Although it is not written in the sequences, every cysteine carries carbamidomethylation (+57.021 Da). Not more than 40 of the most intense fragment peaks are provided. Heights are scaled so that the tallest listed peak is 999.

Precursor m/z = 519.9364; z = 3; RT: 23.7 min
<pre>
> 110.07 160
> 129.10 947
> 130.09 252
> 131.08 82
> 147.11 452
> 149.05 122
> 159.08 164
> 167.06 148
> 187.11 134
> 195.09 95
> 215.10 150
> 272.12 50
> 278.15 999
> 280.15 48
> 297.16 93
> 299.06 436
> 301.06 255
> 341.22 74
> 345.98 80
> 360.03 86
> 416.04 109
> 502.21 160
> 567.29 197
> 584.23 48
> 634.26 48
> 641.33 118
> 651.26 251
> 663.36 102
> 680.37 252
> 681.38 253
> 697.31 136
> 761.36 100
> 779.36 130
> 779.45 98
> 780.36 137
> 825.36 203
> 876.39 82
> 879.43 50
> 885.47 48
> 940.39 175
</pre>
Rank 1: TGTHGLLVKQ(deam)EDMK
Reliability: 95%
Modified residues: deamidation on Q10
Chemical formula: C66H112N18O23S
Calculated monoisotopic mass: 1556.7868 Da
Error: +0.3 ppm
Matched intensity: 57%
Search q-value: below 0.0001
Protein match: Alpha-2-macroglobulin (A2M, P01023)
Neutral mass: 1556.787 Da
Order not fixed by the main ion series: T1-G2, T3-L6, Q10-D12
Explained peaks: y2 278.15 | y1-H2O 129.10 | y1 147.11 | y1-NH3 130.09 | b7 680.37 | y5 651.26 | b6 567.29 | b2 159.08 | int. KQ(deam)ED 502.21 | imm. H 110.07 | y6 779.36 | y11-NH3 2+ 641.33 | int. HG 195.09 | a2 131.08

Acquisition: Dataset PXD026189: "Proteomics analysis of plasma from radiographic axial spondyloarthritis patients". The biological source of the sample is Homo sapiens. Plasma proteomics of biologic-naive axial spondyloarthritis patients before and during treatment with the TNF inhibitor adalimumab, sampled at baseline, day 3-5, week 2 and week 14. Patients were classified as responders or non-responders by ASAS20 at week 14 to find markers of treatment effect and response. Experimental condition: material: depleted plasma; treatment: adalimumab; clinical group: axial spondyloarthritis, non-responder. Peptides were produced with trypsin as the protease. Data acquired on Q Exactive HF.